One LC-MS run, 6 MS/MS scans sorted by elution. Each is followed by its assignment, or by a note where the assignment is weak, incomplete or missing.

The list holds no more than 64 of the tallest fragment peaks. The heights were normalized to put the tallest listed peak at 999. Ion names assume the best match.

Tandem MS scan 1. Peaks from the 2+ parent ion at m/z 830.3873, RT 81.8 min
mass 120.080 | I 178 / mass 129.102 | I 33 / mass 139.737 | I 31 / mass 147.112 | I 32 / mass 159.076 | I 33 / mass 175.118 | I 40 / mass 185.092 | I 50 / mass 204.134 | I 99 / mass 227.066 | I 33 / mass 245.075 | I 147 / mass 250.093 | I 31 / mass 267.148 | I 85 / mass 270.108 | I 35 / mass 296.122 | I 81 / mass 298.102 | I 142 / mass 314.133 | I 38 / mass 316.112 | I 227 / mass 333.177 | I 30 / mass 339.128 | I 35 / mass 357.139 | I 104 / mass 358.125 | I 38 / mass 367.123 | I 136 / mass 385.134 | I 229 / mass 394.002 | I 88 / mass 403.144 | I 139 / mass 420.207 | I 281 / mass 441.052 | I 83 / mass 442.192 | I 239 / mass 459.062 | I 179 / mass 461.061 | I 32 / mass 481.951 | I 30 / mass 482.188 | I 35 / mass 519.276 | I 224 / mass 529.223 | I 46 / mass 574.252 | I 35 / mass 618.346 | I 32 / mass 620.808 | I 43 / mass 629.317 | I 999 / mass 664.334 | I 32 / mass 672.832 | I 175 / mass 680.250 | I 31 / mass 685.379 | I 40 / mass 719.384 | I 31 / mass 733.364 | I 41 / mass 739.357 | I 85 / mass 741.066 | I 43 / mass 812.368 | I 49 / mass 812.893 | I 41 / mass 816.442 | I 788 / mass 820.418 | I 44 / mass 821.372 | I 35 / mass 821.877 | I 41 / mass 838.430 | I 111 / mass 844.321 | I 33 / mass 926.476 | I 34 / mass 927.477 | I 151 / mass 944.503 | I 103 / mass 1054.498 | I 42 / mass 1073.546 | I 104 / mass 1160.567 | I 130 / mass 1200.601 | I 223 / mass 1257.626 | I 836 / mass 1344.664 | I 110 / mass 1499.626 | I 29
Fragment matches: 129.102 = y1-H2O, 147.112 = y1, 159.076 = int AS, 185.092 = int SP, 227.066 = b2-H2O, 245.075 = b2, 296.122 = int PSE-H2O, 298.102 = b3-H2O, 314.133 = int PSE, 316.112 = b3, 333.177 = y2, 385.134 = b4-H2O, 403.144 = b4, 420.207 = y3, 442.192 = int PSEQ, 482.188 = b5-H2O, 519.276 = y4, 618.346 = y5, 620.808 = y11-NH3(2+), 629.317 = y11(2+), 672.832 = y12(2+), 719.384 = y6, 816.442 = y7, 821.372 = prec-H2O(2+), 821.877 = prec-NH3(2+), 844.321 = b8, 927.477 = y8-NH3, 944.503 = y8, 1073.546 = y9, 1160.567 = y10, 1257.626 = y11, 1344.664 = y12
Suggested sequence: EDASPSEQPTVVSE(cam)K
Estimated probability: 65%
Also possible: EDASPSEQPTVVSEK(cam), 10%; anything else, 25%
Precursor neutral mass: 1658.760 Da

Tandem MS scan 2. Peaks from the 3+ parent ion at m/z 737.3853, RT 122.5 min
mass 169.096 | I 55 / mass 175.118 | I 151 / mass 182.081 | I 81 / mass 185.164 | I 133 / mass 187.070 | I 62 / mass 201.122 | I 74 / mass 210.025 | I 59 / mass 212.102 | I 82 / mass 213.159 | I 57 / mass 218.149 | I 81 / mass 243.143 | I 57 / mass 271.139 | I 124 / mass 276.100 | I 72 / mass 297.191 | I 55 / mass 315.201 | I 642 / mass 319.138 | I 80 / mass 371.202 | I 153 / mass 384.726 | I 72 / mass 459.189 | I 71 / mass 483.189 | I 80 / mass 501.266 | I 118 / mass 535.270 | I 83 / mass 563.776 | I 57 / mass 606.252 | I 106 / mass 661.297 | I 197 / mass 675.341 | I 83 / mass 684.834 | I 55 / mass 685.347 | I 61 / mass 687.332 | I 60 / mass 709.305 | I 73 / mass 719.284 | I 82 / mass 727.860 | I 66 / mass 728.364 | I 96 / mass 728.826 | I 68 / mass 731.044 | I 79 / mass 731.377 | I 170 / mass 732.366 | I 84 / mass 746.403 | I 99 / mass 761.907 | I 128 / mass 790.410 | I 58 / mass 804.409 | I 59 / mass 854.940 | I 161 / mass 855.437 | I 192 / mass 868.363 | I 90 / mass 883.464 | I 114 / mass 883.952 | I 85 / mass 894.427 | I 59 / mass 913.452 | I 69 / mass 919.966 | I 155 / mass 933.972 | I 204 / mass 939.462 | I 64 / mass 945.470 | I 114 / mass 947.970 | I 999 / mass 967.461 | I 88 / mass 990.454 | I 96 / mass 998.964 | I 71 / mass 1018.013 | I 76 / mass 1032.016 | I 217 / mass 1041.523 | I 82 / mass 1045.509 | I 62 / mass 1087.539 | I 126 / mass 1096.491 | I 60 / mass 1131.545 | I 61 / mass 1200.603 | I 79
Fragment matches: 169.096 = int PA, 187.070 = int EG, 201.122 = y2-NH3, 218.149 = y2, 297.191 = y3-H2O, 315.201 = y3, 371.202 = b3, 384.726 = b6(2+), 501.266 = y5, 687.332 = y7, 731.044 = prec-H2O(3+), 731.377 = prec-NH3(3+), 761.907 = b14(2+), 854.940 = b16(2+), 855.437 = b16(2+) iso1, 919.966 = y18(2+), 939.462 = b18-NH3(2+), 947.970 = b18(2+), 1018.013 = y20-H2O(2+), 1032.016 = b20(2+)
Suggested sequence: RVDLQRPGVAFGPEGEGEPAK at M+1
Estimated probability: 90%
Also possible: none found
Mods: none; Precursor neutral mass: 2209.134 Da (M+1 peak); Residues the ladder does not order: R1-D3, L4-R6, P7-E14, G15-E16, G17-E18

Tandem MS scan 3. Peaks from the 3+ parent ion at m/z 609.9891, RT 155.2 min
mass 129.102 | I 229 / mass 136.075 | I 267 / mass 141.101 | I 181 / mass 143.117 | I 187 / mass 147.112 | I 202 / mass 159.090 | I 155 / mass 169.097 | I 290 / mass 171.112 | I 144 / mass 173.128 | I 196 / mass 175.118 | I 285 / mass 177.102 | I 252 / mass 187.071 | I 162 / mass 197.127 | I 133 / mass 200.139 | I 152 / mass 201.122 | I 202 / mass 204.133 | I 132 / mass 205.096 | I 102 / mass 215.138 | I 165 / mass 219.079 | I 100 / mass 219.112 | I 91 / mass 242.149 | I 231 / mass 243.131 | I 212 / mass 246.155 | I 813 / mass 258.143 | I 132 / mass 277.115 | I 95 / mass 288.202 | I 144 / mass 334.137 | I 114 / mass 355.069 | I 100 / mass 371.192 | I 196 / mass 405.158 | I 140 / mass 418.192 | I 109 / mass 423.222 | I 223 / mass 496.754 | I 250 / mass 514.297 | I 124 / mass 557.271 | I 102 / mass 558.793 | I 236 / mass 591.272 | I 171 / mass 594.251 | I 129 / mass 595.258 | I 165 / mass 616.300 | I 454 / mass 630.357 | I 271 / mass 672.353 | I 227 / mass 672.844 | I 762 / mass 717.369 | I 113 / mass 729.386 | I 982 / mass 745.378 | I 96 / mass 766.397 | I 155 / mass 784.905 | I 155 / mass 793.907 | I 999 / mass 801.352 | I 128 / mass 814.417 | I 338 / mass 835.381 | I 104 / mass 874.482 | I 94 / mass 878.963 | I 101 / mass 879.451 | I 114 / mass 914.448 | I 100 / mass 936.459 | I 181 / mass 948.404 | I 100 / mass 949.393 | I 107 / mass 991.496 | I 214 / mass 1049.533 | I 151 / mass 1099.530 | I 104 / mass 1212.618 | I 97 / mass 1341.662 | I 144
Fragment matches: 143.117 = int GI-CO, 171.112 = int GI, 175.118 = y1, 187.071 = int DA, 215.138 = int IE-CO, 242.149 = b3, 243.131 = int IE, 246.155 = y2, 371.192 = b4, 558.793 = y10(2+), 616.300 = y11(2+), 630.357 = y6, 672.844 = y12(2+), 729.386 = y13(2+), 745.378 = y7, 784.905 = y14-H2O(2+), 793.907 = y14(2+), 878.963 = y16(2+)
Suggested sequence: AGIELLDQSRN(deam)GIVDAR
Estimated probability: 98%
Also possible: none found
Mods: deamidation on N11; Precursor neutral mass: 1826.945 Da; Residues the ladder does not order: G2-I3, Q8-R10, G12-D15

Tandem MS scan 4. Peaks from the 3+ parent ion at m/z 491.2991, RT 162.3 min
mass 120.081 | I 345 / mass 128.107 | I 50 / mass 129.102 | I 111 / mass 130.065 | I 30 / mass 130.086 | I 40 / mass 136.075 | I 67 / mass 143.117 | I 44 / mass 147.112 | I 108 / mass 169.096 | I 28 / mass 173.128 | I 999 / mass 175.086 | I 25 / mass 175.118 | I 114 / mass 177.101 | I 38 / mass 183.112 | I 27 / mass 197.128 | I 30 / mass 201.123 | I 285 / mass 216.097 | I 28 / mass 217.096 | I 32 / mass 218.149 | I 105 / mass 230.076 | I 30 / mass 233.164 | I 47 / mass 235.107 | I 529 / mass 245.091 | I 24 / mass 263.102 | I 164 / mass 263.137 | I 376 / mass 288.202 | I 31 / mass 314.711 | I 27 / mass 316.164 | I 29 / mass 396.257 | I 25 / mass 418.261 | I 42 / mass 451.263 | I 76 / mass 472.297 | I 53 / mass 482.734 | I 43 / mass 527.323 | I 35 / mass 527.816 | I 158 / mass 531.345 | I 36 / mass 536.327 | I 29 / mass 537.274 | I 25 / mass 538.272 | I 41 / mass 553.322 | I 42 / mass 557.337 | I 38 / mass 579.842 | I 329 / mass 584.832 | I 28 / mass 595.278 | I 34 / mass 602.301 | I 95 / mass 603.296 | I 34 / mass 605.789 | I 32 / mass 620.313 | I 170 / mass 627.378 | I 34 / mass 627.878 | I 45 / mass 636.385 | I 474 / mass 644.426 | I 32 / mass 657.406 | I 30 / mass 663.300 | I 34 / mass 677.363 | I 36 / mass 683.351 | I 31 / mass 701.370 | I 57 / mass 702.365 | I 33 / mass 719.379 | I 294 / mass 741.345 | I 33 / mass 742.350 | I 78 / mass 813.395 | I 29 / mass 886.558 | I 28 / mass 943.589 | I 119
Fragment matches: 129.102 = y1-H2O, 130.086 = y1-NH3, 147.112 = y1, 173.128 = a2, 183.112 = b2-H2O, 201.123 = b2, 216.097 = int SQ, 218.149 = y2, 418.261 = y4, 472.297 = y9(2+), 527.323 = y10-H2O(2+), 527.816 = b10(2+), 531.345 = y5, 536.327 = y10(2+), 579.842 = y11(2+), 627.378 = y12-H2O(2+), 627.878 = b12(2+), 636.385 = y12(2+), 644.426 = y6, 886.558 = y8, 943.589 = y9
Suggested sequence: SILSQGGK(cam)ILSIAK
Estimated probability: 70%
Also possible: anything else, 30%
Precursor neutral mass: 1470.875 Da

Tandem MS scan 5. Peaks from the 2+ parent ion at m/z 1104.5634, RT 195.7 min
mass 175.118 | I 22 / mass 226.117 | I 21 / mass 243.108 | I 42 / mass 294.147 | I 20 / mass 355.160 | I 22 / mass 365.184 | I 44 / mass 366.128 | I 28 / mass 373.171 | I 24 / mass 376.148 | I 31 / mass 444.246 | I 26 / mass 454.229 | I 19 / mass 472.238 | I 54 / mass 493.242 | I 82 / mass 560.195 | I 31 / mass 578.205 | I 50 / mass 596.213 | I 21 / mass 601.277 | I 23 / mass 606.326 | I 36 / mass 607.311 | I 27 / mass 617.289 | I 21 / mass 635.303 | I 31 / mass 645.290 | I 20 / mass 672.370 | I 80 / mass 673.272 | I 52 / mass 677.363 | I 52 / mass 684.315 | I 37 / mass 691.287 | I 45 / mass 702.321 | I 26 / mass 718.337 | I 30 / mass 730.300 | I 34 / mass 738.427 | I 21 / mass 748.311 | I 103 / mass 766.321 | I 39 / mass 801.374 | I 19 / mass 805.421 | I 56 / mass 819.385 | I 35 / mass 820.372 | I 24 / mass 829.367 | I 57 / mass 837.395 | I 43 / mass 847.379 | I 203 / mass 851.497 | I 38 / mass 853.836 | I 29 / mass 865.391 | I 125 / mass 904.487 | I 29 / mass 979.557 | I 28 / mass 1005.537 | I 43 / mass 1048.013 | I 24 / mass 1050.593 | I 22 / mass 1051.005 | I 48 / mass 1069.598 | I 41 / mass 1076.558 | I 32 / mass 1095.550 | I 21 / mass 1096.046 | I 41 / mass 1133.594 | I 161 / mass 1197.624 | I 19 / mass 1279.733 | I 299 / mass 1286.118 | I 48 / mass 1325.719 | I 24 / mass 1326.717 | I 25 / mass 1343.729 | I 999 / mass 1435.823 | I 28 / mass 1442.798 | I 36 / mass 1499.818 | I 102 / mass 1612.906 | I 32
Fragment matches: 294.147 = y2, 365.184 = y3, 366.128 = int YN(deam)S, 373.171 = int N(deam)SLG, 376.148 = b3-H2O, 493.242 = y4, 578.205 = b5-H2O, 596.213 = b5, 606.326 = y5, 672.370 = y13(2+), 677.363 = y6, 691.287 = b6-H2O, 748.311 = b7-H2O, 766.321 = b7, 805.421 = y7, 837.395 = a8, 847.379 = b8-H2O, 865.391 = b8, 904.487 = y8, 1005.537 = y9, 1069.598 = y11-CH4SO, 1095.550 = prec-H2O(2+), 1096.046 = prec-NH3(2+), 1133.594 = y11, 1279.733 = y13-CH4SO, 1325.719 = y13-H2O, 1326.717 = y13-H2O iso1, 1343.729 = y13, 1435.823 = y15-CH4SO, 1442.798 = y14, 1499.818 = y15, 1612.906 = y16
Suggested sequence: ETYN(deam)SLGVPIGATVQAIQAM(ox)K
Estimated probability: 95%
Also possible: none found
Mods: deamidation on N4 and oxidation on M20; Precursor neutral mass: 2207.112 Da; Residues the ladder does not order: E1-S5, P9-I10, G11-A12, M20-K21

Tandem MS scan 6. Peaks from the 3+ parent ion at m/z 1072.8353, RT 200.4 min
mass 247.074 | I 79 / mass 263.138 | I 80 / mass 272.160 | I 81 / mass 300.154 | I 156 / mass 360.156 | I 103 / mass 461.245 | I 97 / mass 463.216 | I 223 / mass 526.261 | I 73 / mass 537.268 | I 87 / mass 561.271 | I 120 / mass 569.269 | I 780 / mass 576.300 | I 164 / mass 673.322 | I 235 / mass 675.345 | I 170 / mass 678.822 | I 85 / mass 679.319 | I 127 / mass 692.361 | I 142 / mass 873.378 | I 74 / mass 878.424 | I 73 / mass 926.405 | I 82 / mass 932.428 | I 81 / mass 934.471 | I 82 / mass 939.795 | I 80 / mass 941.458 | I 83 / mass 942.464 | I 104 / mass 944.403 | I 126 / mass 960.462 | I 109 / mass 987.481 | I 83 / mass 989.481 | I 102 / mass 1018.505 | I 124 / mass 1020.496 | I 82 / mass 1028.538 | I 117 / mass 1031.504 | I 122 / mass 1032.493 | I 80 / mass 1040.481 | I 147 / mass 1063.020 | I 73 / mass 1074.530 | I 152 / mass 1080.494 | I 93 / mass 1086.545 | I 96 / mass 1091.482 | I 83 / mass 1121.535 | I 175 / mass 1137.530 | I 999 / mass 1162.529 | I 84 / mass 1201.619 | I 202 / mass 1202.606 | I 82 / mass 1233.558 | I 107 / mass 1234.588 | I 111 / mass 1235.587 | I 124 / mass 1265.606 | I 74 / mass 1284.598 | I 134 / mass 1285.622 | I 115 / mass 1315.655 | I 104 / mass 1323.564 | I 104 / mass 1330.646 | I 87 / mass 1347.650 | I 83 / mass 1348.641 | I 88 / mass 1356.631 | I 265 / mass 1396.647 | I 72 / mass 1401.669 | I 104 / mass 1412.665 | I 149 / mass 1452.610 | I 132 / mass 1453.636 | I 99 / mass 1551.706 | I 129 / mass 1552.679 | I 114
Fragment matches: 463.216 = y8-H2O(2+), 537.268 = y10-CH4SO(2+), 569.269 = y10(2+), 679.319 = y6, 873.378 = b9, 926.405 = b10-H2O, 944.403 = b10, 1040.481 = y9, 1091.482 = b11, 1137.530 = y10, 1162.529 = b12, 1233.558 = b13, 1284.598 = y11, 1348.641 = y27-NH3(2+), 1412.665 = y13
Suggested sequence: GMPTDQAATAFAAGQVDAVGAFPPYTGTAM(ox)QR at M+2
Estimated probability: 90%
Also possible: none found
Mods: oxidation on M30; Precursor neutral mass: 3215.484 Da (M+2 peak); Residues the ladder does not order: G1-T9, G14-V19, G20-A21, P24-T26, G27-R32

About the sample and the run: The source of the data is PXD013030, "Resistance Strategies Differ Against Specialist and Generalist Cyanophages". Digestion enzyme: trypsin. Fragmentation was carried out by HCD, with Q Exactive as the instrument.